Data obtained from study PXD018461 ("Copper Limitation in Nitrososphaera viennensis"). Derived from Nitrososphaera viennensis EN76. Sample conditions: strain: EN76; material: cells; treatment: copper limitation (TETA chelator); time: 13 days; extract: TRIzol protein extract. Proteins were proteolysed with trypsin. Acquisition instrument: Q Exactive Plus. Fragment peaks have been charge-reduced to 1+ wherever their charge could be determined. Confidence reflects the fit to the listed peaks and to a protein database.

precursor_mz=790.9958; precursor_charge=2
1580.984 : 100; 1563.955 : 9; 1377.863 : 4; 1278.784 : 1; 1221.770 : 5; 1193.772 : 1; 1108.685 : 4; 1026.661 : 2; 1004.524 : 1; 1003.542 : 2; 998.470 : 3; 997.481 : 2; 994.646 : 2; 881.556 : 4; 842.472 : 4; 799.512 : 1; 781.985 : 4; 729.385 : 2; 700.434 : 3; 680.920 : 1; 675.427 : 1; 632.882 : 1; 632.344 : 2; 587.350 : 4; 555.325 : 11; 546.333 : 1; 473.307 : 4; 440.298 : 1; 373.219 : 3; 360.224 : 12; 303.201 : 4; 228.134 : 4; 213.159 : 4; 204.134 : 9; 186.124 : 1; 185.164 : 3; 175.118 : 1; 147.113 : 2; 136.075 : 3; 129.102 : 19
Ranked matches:
1. RIAVDKVVINIGVGK - 0.99
Modifications: none
Monoisotopic mass: 1579.9774 Da
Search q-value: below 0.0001
Species: Nitrososphaera viennensis
Fragment assignments:
m/z 1580.984: prec
m/z 129.102: y1-H2O
m/z 360.224: y4
m/z 555.325: b5
m/z 204.134: y2
m/z 1221.770: b11
m/z 1377.863: b13
m/z 473.307: y5
m/z 781.985: prec-H2O++
m/z 881.556: b8
m/z 1108.685: b10
m/z 587.350: y6
m/z 303.201: y3
m/z 700.434: y7
m/z 1026.661: y10
m/z 147.113: y1
m/z 994.646: b9
m/z 186.124: y2-H2O
m/z 680.920: b13-NH3++
m/z 1278.784: b12
m/z 546.333: b10-NH3++
m/z 799.512: y8
m/z 1193.772: a11
m/z 440.298: b4